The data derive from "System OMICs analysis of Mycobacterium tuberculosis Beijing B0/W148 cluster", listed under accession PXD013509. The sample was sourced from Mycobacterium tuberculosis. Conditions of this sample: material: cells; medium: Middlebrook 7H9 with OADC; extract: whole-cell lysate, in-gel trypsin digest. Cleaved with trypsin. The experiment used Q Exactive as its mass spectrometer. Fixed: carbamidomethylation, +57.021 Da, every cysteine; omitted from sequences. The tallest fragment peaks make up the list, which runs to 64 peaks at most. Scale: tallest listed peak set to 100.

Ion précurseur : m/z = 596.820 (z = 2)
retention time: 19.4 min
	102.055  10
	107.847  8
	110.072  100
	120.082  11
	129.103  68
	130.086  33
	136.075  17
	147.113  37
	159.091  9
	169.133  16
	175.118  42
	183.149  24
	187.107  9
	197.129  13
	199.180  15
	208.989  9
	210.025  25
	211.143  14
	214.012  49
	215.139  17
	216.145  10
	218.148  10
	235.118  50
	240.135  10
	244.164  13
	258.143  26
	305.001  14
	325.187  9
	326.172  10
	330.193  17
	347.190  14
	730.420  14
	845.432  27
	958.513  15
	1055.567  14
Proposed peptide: HPIDAGALAAEK
Estimated confidence: 99%
Also possible: none
Mods: none
Matched intensity: 61%
Bonds covered: 7 of 11
Protein match: Probable serine protease HtrA1 (htrA1, O06291)
Residues: 113-124
Taxon: Mycobacterium tuberculosis
Peak assignments: 102.055 is imm E; 110.072 is imm H; 129.103 is y1-H2O; 130.086 is y1-NH3; 147.113 is y1; 183.149 is internal PI-CO; 211.143 is internal PI; 235.118 is b2; 258.143 is y2-H2O; 326.172 is internal PID; 330.193 is y7++; 347.190 is y3; 730.420 is y8; 845.432 is y9; 958.513 is y10; 1055.567 is y11